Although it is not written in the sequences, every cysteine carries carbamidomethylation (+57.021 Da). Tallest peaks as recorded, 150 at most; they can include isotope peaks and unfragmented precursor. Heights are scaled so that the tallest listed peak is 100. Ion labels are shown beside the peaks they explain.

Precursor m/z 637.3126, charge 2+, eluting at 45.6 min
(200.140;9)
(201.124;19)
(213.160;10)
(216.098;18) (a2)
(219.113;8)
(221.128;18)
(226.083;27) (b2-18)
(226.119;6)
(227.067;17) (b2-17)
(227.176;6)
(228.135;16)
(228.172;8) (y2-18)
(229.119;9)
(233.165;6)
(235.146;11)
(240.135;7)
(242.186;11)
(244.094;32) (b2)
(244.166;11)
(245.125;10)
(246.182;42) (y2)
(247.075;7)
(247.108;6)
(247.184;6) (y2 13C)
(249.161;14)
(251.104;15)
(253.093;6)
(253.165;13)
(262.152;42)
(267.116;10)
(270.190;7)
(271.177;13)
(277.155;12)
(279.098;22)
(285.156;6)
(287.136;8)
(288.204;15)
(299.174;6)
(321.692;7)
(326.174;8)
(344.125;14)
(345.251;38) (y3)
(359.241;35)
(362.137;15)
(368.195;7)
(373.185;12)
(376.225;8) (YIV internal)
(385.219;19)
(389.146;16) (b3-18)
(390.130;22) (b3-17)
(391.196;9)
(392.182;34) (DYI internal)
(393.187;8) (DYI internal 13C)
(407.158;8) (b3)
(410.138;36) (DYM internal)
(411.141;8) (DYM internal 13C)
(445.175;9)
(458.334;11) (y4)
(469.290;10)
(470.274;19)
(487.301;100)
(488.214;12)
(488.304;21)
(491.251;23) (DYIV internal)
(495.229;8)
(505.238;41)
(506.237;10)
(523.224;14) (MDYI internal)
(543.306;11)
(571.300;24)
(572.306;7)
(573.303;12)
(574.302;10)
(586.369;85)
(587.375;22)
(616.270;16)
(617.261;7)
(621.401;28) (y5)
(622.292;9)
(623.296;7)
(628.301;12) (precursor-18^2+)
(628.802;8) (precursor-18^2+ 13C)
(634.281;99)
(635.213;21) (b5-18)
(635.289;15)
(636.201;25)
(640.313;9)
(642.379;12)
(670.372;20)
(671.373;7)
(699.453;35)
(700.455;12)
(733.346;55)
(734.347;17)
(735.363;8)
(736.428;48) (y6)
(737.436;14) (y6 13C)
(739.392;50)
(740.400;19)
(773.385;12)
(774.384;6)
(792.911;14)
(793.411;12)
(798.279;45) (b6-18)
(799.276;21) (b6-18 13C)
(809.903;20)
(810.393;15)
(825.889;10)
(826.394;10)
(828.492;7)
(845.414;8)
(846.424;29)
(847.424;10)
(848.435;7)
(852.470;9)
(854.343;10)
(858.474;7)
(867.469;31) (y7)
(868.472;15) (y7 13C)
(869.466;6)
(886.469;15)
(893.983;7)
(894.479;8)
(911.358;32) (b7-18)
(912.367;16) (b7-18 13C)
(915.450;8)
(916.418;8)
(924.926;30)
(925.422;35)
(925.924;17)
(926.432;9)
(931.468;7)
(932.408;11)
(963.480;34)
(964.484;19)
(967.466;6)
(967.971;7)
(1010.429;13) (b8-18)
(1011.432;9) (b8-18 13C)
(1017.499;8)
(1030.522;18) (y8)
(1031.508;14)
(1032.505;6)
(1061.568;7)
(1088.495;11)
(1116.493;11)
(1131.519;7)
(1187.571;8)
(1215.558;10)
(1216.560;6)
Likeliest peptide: QDYMDYIVVK 99%
Modified residues: none
Molecular formula: C58H88N12O18S
Precursor mass error: +3.6 ppm
Share of listed intensity explained: 28%
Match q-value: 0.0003
Measured neutral mass: 1272.611 Da

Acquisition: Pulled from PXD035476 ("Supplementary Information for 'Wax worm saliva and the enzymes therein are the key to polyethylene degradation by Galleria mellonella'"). In terms of species, the sample is from Galleria mellonella. Protease for the digest: trypsin. Which instrument? Q Exactive HF.